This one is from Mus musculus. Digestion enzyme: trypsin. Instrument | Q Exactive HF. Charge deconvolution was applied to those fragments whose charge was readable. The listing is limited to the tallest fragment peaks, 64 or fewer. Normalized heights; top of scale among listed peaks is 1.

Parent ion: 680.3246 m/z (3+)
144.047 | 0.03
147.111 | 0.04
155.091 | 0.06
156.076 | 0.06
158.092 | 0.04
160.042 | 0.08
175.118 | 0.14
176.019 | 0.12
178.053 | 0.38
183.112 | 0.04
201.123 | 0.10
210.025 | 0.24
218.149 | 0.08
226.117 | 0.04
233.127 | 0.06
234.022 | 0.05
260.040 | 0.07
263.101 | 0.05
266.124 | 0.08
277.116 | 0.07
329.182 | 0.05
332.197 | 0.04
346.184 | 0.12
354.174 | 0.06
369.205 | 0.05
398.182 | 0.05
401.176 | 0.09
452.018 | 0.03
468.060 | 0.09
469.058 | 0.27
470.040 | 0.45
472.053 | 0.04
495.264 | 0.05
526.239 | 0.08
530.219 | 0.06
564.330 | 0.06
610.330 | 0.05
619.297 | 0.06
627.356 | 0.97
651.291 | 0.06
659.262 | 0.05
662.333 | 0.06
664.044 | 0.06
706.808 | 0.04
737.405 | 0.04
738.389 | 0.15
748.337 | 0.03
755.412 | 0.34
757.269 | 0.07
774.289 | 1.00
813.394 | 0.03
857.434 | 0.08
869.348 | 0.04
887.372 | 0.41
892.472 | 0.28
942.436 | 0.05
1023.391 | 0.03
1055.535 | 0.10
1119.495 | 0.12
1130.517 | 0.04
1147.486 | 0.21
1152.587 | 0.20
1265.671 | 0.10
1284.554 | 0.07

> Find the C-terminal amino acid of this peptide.
R (arginine).

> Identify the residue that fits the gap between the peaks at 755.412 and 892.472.
Subtraction gives 137.060, which matches the residue mass of histidine (H) (137.059).

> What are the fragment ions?
175.12 y1 +R, 627.36 y5, 755.41 y6 +Q, 892.47 y7 +H, 1055.54 y8 +Y, 1152.59 y9 +P, 1265.67 y10 +I, 401.18 b3 +RED, 530.22 b4 +E, 659.26 b5 +E, 774.29 b6 +D, 887.37 b7 +I, 1147.49 b9 +PY, 1284.55 b10 +H, 706.81 b11++ +Q, 158.09 y1-NH3, 610.33 y5-NH3, 738.39 y6-NH3, 1119.50 a9, 226.12 int(QP), 266.12 int(HQ), 354.17 int(QPQ), 398.18 int(PYH), 526.24 int(PYHQ)

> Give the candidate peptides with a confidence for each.
REDEEDIPYHQPQQVR
Assignment confidence: 0.99

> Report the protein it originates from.
IQ domain-containing protein N (Iqcn, A0A1D5RMD1), residues 138 to 153.

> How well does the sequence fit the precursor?
The deviation from the calculated m/z of 680.3241 is +0.8 ppm.